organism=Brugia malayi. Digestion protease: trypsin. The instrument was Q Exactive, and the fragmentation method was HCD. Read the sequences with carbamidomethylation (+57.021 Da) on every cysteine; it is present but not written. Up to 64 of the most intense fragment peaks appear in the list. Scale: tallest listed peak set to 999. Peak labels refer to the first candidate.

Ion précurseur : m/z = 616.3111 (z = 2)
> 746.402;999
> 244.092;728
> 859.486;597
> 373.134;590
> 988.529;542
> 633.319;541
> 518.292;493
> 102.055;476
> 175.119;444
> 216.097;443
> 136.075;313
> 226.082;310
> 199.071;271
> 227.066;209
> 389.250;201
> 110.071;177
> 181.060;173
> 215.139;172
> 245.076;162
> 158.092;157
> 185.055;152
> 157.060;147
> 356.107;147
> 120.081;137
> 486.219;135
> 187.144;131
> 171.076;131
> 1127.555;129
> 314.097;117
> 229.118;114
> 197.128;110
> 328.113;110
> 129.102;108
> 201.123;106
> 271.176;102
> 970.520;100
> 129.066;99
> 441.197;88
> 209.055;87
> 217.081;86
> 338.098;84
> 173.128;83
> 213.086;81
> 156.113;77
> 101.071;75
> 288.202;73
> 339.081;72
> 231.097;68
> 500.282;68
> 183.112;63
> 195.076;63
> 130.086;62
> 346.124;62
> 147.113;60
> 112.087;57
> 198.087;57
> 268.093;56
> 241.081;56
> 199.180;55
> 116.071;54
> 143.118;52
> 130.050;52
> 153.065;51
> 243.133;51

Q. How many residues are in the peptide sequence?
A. It contains 10 residues.

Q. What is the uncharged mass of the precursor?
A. It is 1230.608 Da, since (m/z − 1.00728) × 2 gives that value.

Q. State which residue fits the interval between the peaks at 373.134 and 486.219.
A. Observed 113.085, residue mass 113.084, matched to leucine or isoleucine (L/I).

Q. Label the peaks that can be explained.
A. 175.119 y1+; 288.202 y2+; 389.250 y3+; 518.292 y4+; 633.319 y5+; 746.402 y6+; 859.486 y7+; 988.529 y8+; 244.092 b2+; 373.134 b3+; 486.219 b4+; 158.092 y1-NH3+; 271.176 y2-NH3+; 500.282 y4-H2O+; 970.520 y8-H2O+; 226.082 b2-H2O+; 227.066 b2-NH3+; 356.107 b3-NH3+; 216.097 a2+; 187.144 int. TL-CO; 197.128 int. TL-H2O; 201.123 int. LD-CO; 213.086 int. ET-H2O; 215.139 int. TL; 217.081 int. DE-CO; 229.118 int. LD; 231.097 int. ET; 243.133 int. EI; 245.076 int. DE; 328.113 int. DET-H2O; 346.124 int. DET; 102.055 imm E; 112.087 imm R-NH3

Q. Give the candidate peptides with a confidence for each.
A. {"NEEILDETLR": "confident, 99%"}

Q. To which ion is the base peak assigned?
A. The ion observed at m/z 746.402 is y6+. It represents the last 6 residues (LDETLR), charge 1+.

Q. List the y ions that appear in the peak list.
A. y1, y2, y3, y4, y5, y6, y7 and y8.